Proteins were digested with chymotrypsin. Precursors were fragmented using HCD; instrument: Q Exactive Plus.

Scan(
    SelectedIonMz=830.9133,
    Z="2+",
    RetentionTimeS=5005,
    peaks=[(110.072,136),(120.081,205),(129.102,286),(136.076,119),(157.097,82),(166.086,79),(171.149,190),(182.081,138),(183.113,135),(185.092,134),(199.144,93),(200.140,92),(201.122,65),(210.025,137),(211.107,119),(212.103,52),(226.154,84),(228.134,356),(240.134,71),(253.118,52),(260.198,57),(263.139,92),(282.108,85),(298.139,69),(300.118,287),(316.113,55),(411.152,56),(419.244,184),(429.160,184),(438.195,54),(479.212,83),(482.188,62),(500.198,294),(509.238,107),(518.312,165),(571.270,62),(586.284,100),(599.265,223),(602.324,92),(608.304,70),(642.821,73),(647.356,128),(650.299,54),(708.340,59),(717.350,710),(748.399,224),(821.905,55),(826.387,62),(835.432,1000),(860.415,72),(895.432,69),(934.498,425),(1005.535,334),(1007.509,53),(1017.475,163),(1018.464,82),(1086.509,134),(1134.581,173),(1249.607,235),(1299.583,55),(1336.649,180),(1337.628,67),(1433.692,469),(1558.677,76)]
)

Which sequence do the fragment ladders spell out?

The precursor m/z of 830.9133 at charge 2+ translates to a neutral mass of 1659.812 Da.

y ladder, read from the C-terminal end, beginning with water plus a proton (19.018):
y2 263.139: +244.121 = a gap (could be F + P, or L/I + M, in either order)
y3 419.244: +156.105 = R
y4 518.312: +99.068 = V
y5 647.356: +129.044 = E
y6 748.399: +101.043 = T
y7 835.432: +87.033 = S
y8 934.498: +99.066 = V
y9 1005.535: +71.037 = A
y10 1134.581: +129.046 = E
y11 1249.607: +115.026 = D
y12 1336.649: +87.042 = S
y13 1433.692: +97.043 = P
From the end of the y ladder to the whole peptide (MH+): 227.13 = a gap (could be A + R, or L/I + N, or Q + V, in either order)

The b ladder begins at 1.007 (a proton) and is read from the N-terminus:
b2 228.134: +227.127 = a gap (could be A + R, or L/I + N, or Q + V, in either order)
b 826.387: +598.253 = an unassigned stretch

Result: {227.127}PSDEAVSTEVR{244.121}, incomplete where a mass is shown.

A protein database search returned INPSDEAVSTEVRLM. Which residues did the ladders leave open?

IN weighs 227.127, for the gap of 227.127.
LM weighs 244.125, for the gap of 244.121.
Peptide mass: 1659.814 Da (calculated).

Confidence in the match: confident
Annotated peaks: 835.43 y(7), 717.35 y(13)²⁺, 1433.69 y(13), 934.50 y(8), 228.13 b(2), 1005.54 y(9), 500.20 PSDEA internal, 300.12 PSD internal, 1249.61 y(11), 748.40 y(6), 599.27 PSDEAV internal, 429.16 PSDE internal, 419.24 y(3), 1336.65 y(12), 1134.58 y(10), 518.31 y(4), 185.09 PS internal, 647.36 y(5), 211.11 b(2)-NH3, 509.24 b(5)-H2O, 263.14 y(2), 200.14 a(2), 282.11 PSD-H2O internal, 157.10 PS-CO internal, 826.39 b(8), 708.34 y(13)-H2O²⁺, 821.91 prec-H2O²⁺, 316.11 DEA internal, 212.10 NP internal